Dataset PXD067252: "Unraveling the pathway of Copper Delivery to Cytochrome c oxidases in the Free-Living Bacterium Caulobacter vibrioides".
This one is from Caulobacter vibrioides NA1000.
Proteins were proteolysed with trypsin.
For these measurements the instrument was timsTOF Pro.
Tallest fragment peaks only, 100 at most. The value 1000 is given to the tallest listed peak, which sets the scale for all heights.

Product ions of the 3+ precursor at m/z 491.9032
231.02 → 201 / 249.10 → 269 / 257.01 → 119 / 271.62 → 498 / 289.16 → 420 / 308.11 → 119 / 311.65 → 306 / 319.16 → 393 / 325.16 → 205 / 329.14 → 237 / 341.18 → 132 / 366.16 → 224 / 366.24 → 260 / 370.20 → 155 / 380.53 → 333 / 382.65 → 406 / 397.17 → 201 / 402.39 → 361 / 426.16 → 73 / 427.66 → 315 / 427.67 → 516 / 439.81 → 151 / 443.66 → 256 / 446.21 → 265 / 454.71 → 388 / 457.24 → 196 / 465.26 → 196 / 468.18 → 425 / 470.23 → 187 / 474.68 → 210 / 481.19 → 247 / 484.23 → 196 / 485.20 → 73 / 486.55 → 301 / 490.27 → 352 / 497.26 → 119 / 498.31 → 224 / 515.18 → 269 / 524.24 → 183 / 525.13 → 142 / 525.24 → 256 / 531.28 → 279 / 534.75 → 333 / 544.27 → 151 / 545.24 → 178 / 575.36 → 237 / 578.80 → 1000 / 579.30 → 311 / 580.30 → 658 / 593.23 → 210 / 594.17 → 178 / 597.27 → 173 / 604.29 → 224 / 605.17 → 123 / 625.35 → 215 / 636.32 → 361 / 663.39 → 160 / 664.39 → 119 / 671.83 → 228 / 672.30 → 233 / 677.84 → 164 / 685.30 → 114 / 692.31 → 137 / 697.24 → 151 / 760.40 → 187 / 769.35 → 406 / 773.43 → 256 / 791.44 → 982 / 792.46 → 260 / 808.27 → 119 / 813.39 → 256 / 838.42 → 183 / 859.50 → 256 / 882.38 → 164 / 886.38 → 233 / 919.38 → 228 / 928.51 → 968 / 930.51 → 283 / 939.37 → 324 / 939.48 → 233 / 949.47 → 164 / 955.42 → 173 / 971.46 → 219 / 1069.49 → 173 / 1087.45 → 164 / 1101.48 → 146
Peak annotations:
663.39  y5
791.44  y6 +Q
928.51  y7 +H
578.80  y9²⁺ +PM
636.32  y10²⁺ +D
671.83  y11²⁺ +A
397.17  b7-H2O²⁺
Proposed peptide: MADPMHQFQIQK, probability 99%
Elemental formula: C64H100N18O18S2 | Theoretical neutral mass: 1472.6904 Da | Precursor error: -1.8 ppm | Explained intensity: 17% | Backbone bonds with an ion: 6 of 11 | Organism: Caulobacter vibrioides | Order taken from the database: P4-M5, F8-K12